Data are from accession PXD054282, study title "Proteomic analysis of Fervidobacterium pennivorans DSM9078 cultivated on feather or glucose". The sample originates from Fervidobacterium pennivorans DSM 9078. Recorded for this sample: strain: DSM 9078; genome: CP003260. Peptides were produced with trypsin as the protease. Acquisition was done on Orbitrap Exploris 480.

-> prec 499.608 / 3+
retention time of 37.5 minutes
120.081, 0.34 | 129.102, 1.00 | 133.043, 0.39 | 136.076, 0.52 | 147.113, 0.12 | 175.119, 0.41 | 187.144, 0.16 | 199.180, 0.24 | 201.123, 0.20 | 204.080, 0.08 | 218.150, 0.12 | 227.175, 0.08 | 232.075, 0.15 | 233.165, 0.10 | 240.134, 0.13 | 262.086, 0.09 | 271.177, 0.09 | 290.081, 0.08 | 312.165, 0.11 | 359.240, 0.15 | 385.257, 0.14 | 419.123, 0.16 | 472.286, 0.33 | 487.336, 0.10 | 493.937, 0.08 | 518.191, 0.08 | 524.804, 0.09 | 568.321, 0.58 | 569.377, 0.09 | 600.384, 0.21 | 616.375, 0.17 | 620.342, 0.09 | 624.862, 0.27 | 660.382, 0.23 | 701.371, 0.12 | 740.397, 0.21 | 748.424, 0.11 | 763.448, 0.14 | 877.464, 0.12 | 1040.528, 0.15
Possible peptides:
  EKDITFYKSPIR (confidence 99%)
Molecular formula: C69H109N17O20
Share of listed intensity explained: 31%
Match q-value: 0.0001
Source protein: AICAR transformylase/IMP cyclohydrolase PurH (Ferpe_1967, H9UES2)
Protein positions: 292-303
Order not fixed by the main ion series: E1-K2, D3-F6, P10-I11
Explained peaks:
175.119	y1
385.257	y3
472.286	y4
600.384	y5
763.448	y6
620.342	y10++
271.177	y2-NH3
240.134	b2-H2O
493.937	p-NH3+++
120.081	imm(F)
136.076	imm(Y)